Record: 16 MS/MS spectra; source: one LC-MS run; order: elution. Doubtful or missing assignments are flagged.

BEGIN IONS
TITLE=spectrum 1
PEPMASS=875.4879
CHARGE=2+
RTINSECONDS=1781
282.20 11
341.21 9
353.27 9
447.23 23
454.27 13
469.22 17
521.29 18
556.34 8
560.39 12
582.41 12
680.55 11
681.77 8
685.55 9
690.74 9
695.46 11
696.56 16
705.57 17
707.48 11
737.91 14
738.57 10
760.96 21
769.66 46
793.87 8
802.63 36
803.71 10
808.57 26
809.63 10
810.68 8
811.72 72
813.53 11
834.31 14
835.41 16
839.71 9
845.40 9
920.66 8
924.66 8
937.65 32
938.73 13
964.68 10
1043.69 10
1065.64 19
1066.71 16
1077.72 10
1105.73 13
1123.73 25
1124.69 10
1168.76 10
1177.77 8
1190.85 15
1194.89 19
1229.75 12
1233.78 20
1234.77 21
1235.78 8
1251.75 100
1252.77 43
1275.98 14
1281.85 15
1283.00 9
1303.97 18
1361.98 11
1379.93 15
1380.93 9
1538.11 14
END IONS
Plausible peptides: {"LVSAKGEKELLIGNEK + a sodium ion in place of a proton (+21.982 Da) (site open)": 0.90}
Fragment annotation:
447.23: y4
560.39: y5
937.65: y8
1065.64: y9
1194.89: y10
1251.75: y11
1379.93: y12
690.74: y12^2
1538.11: y14
769.66: y14^2
556.34: b6
685.55: b7
813.53: b8
964.68: b9
1077.72: b10
1190.85: b11
1303.97: b12
802.63: b15^2
920.66: y8-17
1177.77: y10-17
1233.78: y11-18
1234.77: y11-17
1361.98: y12-18
282.20: b3-18
353.27: b4-18
938.73: y8 M+1
1066.71: y9 M+1
1235.78: y11-17 M+1
1252.77: y11 M+1
1380.93: y12 M+1

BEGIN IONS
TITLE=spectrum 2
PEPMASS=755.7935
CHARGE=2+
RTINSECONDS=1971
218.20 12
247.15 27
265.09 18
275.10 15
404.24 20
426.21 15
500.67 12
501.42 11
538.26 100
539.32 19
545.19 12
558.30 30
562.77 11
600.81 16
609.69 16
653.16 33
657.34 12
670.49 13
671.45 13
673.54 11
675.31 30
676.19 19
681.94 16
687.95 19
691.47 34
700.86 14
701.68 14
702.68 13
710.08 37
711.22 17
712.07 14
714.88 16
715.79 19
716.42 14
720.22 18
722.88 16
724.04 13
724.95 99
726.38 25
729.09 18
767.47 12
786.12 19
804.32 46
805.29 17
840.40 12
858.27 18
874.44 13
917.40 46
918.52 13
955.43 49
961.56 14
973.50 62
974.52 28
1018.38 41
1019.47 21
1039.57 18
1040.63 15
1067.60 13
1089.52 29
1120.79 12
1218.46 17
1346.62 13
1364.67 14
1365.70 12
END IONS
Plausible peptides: no peptide assigned

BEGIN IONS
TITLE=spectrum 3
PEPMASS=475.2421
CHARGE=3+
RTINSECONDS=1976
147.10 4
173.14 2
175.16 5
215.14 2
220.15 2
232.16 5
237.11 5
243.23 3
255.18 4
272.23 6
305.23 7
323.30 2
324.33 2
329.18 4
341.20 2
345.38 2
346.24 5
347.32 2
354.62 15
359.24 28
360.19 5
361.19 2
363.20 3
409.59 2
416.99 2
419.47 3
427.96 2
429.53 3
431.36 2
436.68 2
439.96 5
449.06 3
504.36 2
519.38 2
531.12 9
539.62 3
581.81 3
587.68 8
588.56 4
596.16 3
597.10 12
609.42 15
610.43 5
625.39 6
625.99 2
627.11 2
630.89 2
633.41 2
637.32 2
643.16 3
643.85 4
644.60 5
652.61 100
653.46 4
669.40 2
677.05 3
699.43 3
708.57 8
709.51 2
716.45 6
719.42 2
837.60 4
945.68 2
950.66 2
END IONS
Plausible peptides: {"C[Propionamide]GNQLEVHLSPR": 0.75, "none of these": 0.25}
Fragment annotation:
175.16: y1
272.23: y2
359.24: y3
609.42: y5
708.57: y6
837.60: y7
419.47: y7^2
950.66: y8
597.10: y10^2
232.16: b2
346.24: b3
716.45: b6
531.12: y9-18^2
354.62: y6^2 or y9-18^3
360.19: y3 M+1
610.43: y5 M+1
709.51: y6 M+1

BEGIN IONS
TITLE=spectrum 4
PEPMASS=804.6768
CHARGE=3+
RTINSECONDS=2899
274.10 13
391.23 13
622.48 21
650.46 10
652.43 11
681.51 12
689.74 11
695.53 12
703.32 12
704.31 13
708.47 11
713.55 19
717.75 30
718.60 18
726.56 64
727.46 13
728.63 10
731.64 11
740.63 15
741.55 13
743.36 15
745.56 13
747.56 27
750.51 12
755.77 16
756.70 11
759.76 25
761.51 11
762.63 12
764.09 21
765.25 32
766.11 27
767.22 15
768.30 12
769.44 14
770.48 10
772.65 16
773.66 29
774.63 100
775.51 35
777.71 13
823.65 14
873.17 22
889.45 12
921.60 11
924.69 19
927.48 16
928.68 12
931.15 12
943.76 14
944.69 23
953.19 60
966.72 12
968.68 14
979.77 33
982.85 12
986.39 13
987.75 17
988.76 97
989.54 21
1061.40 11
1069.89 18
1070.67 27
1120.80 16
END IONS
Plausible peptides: {"GDTYAC[Carbamidomethyl]VVMHEALHNHYTQK with a calcium ion in place of two protons (+37.947 Da); the site is not settled": 0.90}
Fragment annotation:
927.48: y7
708.47: y11^2
823.65: y13^2
873.17: y14^2
953.19: y15^2
988.76: y16^2
1120.80: y18^2
274.10: b3
743.36: b13^2
1069.89: y17^2 or b18^2
928.68: y7 M+1

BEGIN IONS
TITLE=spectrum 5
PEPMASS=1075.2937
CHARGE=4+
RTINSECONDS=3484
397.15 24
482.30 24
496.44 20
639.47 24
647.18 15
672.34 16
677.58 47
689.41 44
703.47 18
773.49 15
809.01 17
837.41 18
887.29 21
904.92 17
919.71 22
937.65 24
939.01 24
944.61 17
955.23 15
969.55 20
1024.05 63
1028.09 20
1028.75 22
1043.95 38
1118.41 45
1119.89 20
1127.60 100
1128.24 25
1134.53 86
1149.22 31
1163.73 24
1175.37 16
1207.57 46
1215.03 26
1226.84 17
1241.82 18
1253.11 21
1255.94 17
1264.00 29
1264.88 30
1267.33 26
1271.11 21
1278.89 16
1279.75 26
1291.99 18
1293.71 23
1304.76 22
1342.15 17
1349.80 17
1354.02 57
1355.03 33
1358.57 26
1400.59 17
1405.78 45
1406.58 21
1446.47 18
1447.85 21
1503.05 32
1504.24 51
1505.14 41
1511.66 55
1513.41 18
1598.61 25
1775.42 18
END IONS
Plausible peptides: no confident match

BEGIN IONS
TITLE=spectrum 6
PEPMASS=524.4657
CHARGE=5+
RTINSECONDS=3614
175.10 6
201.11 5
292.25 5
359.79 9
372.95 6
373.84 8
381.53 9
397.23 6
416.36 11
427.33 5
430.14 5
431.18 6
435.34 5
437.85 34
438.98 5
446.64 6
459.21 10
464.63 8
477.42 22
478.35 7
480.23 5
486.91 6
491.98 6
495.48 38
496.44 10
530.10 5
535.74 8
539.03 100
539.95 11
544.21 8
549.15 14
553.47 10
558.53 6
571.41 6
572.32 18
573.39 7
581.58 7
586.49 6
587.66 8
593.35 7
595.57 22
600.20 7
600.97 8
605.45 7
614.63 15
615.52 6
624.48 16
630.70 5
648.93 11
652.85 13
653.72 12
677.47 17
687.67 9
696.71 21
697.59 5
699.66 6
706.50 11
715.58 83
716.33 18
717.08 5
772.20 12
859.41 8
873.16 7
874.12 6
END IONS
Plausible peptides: no peptide assigned

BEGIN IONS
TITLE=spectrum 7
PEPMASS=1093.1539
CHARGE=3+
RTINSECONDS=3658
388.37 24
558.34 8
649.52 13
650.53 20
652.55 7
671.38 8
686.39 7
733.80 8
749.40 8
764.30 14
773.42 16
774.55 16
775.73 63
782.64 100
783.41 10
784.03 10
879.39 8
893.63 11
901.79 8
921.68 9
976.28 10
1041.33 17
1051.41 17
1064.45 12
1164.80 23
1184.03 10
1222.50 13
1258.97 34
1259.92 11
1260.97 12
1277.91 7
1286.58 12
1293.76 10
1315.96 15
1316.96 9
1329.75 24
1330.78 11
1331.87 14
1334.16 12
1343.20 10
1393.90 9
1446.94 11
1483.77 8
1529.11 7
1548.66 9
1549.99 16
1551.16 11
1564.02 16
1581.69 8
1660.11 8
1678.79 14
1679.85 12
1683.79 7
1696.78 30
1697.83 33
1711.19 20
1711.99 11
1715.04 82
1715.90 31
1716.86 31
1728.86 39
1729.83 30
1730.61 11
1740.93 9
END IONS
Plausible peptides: {"EYEATLEDC[Carbamidomethyl]C[Carbamidomethyl]AKEDPHAC[Propionamide]YATVFDKLK": 0.35, "none of these": 0.65}
Fragment annotation:
388.37: y3
650.53: y5
749.40: y6
921.68: y8
1258.97: y10
1329.75: y11
1564.02: y13
782.64: y13^2
1678.79: y14
1715.04: b14
1581.69: b13-18
1696.78: b14-18
1259.92: y10 M+1
1330.78: y11 M+1
1679.85: y14 M+1
1697.83: b14-18 M+1
1715.90: b14 M+1

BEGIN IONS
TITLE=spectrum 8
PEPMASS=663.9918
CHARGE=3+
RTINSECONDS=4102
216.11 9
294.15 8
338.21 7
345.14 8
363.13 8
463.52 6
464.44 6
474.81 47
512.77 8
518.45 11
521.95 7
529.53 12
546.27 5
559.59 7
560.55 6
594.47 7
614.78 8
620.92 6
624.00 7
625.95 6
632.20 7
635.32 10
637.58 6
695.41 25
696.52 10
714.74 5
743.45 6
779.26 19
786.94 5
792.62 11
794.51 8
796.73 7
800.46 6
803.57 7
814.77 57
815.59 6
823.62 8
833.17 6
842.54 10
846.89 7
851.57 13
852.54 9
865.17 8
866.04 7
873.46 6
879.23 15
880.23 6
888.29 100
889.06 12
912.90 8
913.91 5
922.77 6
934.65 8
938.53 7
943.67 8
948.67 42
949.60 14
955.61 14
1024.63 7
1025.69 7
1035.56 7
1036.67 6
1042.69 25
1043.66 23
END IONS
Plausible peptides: none found

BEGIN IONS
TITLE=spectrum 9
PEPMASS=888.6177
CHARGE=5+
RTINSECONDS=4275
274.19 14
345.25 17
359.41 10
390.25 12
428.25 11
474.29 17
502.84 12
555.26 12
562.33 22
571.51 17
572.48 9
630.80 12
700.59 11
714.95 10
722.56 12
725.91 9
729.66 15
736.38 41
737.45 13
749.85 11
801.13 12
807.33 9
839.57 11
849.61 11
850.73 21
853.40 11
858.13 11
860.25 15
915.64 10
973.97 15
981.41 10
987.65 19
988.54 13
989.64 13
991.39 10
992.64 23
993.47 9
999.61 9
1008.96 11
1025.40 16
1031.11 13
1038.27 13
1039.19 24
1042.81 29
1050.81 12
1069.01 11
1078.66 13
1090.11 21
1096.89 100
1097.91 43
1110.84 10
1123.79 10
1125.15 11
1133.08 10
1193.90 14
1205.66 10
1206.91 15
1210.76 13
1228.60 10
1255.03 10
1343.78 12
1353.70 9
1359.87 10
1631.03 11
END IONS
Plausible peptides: not identified

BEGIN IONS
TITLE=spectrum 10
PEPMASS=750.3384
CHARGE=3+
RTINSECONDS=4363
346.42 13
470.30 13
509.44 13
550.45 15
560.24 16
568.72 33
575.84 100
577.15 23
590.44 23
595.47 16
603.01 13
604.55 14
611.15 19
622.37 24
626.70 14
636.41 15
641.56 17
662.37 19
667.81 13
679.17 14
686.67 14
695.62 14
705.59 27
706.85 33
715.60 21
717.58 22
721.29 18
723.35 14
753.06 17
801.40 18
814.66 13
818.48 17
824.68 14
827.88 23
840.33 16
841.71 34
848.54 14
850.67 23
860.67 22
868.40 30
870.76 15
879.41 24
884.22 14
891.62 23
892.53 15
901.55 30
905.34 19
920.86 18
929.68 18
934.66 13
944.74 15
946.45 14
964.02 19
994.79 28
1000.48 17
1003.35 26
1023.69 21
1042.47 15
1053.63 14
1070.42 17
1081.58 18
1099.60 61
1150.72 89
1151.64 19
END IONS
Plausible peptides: {"AAASFFSASC[Carbamidomethyl]VPC[Propionamide]ADQSSFPK": 0.30, "none of these": 0.70}
Fragment annotation:
879.41: y8
1053.63: y9
1150.72: y10
575.84: y10^2
705.59: y12^2
827.88: y15^2
901.55: y16^2
595.47: b6
840.33: b9
1000.48: b10
1099.60: b11
550.45: b11^2
1151.64: y10 M+1

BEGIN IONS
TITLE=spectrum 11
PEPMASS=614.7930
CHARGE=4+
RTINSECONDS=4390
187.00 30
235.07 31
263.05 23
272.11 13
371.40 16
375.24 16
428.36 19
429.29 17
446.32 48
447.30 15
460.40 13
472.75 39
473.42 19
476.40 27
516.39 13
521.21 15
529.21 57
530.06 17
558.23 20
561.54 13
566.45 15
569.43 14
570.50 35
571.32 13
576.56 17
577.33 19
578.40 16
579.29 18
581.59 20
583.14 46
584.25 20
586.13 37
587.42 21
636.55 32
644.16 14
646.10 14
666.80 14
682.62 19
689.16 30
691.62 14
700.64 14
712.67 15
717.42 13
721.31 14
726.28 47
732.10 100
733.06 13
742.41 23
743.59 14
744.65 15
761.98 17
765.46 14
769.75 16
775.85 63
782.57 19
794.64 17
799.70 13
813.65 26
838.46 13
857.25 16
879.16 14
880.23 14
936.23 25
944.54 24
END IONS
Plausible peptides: {"MMEEIMKYETLISN[Deamidated]HESTIR": 0.95}
Elemental formula: C104H170N26O36S3; Precursor error: -0.2 ppm
Fragment annotation:
476.40: y4
742.41: y6
944.54: y8
472.75: y8^2
586.13: y10^2
636.55: y11^2
782.57: y13^2
689.16: y17^3
732.10: y18^3
775.85: y19^3
263.05: b2
521.21: b4
765.46: b6
644.16: b10^2
700.64: b11^2
235.07: a2
529.21: b8^2 or y9^2
743.59: y6 M+1

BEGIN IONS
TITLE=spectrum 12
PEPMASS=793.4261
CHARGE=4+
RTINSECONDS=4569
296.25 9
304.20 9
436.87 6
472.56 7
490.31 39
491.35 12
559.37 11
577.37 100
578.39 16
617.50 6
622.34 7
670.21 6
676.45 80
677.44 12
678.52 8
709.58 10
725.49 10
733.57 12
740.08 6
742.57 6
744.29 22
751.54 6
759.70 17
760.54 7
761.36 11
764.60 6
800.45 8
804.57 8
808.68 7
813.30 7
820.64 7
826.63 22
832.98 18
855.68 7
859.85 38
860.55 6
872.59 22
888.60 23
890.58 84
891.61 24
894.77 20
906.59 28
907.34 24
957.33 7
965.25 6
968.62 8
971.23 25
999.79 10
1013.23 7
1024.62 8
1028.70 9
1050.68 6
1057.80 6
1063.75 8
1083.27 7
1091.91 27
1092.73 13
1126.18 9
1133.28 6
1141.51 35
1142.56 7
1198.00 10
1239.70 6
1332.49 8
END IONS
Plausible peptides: {"KVVTPLSPPTNLHLEANPDTGVLTVSWER": 0.90}
Elemental formula: C142H228N38O44; Precursor error: -0.6 ppm
Fragment annotation:
304.20: y2
490.31: y3
577.37: y4
676.45: y5
890.58: y7
751.54: y20^3
725.49: b7
906.59: b17^2
1091.91: b21^2
1141.51: b22^2
761.36: b22^3
1198.00: b23^2
999.79: b28^3
559.37: y4-18
872.59: y7-18
1028.70: y9-18
804.57: b8-18
1332.49: b26-18^2
491.35: y3 M+1
578.39: y4 M+1
677.44: y5 M+1
891.61: y7 M+1

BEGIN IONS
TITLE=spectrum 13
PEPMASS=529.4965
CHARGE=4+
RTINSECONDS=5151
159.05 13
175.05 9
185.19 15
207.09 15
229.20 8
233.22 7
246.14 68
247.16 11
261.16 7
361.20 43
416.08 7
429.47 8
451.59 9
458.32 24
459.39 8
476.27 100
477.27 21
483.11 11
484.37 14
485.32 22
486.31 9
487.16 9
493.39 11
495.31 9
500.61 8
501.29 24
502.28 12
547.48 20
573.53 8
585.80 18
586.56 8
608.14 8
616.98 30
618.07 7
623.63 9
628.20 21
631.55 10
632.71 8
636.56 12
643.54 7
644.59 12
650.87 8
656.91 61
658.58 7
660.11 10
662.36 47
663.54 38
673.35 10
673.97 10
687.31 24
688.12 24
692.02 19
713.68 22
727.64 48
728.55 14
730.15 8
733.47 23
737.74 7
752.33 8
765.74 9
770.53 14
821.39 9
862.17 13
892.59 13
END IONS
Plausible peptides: not identified

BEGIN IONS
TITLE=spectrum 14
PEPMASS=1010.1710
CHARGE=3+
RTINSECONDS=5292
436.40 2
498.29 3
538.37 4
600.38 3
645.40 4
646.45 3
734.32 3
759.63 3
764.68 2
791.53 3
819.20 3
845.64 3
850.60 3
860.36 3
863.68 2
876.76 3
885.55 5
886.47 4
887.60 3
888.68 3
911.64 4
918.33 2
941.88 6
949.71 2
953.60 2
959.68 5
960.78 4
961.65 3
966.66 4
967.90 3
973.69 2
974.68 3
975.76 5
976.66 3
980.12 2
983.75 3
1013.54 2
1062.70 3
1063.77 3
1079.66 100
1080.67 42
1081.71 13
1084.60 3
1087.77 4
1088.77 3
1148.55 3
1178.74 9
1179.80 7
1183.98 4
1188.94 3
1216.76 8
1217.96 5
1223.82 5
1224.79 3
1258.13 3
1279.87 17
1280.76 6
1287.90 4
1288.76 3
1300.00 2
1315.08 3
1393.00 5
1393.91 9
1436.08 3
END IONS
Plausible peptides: {"SLAEDFAEQPIKDAVITVPAFFNQAER, carrying a sodium ion in place of a proton (+21.982 Da) at an undetermined site": 0.90}
Fragment annotation:
764.68: y6
911.64: y7
1079.66: y9
1178.74: y10
1279.87: y11
1393.00: y12
1183.98: y21^2
885.55: b8
1013.54: b9
1223.82: b11
819.20: b15^2
1062.70: y9-17
1080.67: y9 M+1
1179.80: y10 M+1
1224.79: b11 M+1
1280.76: y11 M+1

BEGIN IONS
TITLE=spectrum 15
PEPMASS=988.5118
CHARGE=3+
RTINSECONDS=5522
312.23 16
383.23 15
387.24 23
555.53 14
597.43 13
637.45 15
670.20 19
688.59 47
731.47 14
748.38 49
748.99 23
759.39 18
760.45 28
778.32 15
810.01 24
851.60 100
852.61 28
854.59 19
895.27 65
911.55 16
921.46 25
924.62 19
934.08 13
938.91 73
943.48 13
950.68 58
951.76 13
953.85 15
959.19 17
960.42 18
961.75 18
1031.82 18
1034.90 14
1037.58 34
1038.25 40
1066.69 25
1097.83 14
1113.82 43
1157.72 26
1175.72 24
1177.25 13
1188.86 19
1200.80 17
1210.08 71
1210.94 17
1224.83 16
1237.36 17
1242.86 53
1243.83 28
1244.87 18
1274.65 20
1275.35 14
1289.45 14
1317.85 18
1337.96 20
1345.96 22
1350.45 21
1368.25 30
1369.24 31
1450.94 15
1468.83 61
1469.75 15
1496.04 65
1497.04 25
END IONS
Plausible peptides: no confident match

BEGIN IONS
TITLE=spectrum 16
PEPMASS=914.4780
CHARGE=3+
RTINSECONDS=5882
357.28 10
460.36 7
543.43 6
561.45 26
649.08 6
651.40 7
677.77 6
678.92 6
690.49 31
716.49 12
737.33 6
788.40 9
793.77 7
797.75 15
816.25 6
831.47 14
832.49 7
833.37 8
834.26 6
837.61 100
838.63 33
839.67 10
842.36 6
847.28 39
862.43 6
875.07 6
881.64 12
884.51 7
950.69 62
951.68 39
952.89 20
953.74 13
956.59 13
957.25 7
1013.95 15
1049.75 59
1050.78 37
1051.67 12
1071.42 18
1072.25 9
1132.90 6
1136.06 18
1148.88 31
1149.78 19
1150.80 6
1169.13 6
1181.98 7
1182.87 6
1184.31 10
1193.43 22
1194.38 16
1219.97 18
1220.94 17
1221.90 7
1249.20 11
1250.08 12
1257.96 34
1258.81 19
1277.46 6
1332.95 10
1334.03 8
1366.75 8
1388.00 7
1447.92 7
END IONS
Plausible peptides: {"VKEDEDDKTVLDLAVVLFETATLR with a sodium ion in place of a proton (+21.982 Da) (unlocalised)": 0.90}
Fragment annotation:
460.36: y4
561.45: y5
690.49: y6
837.61: y7
950.69: y8
1049.75: y9
1148.88: y10
1219.97: y11
1332.95: y12
1447.92: y13
1013.95: y18^2
1071.42: y19^2
1136.06: y20^2
1193.43: y21^2
1257.96: y22^2
357.28: b3
716.49: b6
797.75: b14^2
847.28: b15^2
543.43: y5-18
1184.31: y21-18^2
1132.90: b20-18^2
838.63: y7 M+1
951.68: y8 M+1
1050.78: y9 M+1
1149.78: y10 M+1
1220.94: y11 M+1
1334.03: y12 M+1

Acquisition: Sample source (organism): Ovis aries. Granulosa cells lysed in SDS buffer; 50 µg protein run on SDS-PAGE, cut into 4 strips, in-gel reduced, alkylated, trypsin digested, C18 cleaned; nanoLC (C18, 90 min gradient) on LTQ Orbitrap Velos Pro, positive DDA top-20 CID. Sample conditions: strain: Ile-de-France; material: granulosa cells from preovulatory follicles; fraction: gel band 1. The protein sample was treated with trypsin for digestion. Instrument = LTQ Orbitrap Velos. Fragment m/z values are accurate only to about 0.5.